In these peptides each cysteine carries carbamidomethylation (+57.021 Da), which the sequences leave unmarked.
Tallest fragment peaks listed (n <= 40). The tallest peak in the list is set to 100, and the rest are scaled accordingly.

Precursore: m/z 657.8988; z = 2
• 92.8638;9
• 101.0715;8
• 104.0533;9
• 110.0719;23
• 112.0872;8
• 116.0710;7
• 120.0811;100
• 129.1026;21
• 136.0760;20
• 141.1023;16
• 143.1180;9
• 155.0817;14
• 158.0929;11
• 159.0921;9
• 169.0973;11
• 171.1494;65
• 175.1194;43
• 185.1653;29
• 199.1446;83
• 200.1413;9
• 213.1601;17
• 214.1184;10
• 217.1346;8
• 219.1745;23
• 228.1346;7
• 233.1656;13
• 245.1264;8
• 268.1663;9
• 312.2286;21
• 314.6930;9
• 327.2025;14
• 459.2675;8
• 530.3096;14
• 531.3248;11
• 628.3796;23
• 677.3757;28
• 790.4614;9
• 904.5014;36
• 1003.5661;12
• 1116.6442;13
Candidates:
1. VVLVNIFAGINR	confident
Modified residues: none; Elemental formula: C61H103N17O15; Intensity explained: 67%; Bond coverage: 8 of 11; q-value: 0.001; Observed mass: 1313.783 Da; Order not fixed by the main ion series: G9-N11
Annotated peaks: y_1+ 175.12, y_4+ 459.27, y_5+ 530.31, y_6+ 677.38, y_7+ 790.46, y_8+ 904.50, y_9+ 1003.57, y_10+ 1116.64, b_2+ 199.14, b_3+ 312.23, y_1-NH3+ 158.09, a_2+ 171.15, int. VL-CO 185.17, int. NI-CO 200.14, int. VL 213.16, int. VN 214.12, int. NI 228.13, int. LVN 327.20, Imm-R-NH3 112.09, Imm-F 120.08

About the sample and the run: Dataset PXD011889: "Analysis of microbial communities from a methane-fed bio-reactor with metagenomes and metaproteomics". Sample details: organism: bioreactor microbial community (Methylocystis, Pseudoxanthomonas, Meiothermus); treatment: methane with selenate as electron acceptor. Protease: trypsin. Fragmentation: HCD; instrument: Q Exactive Plus.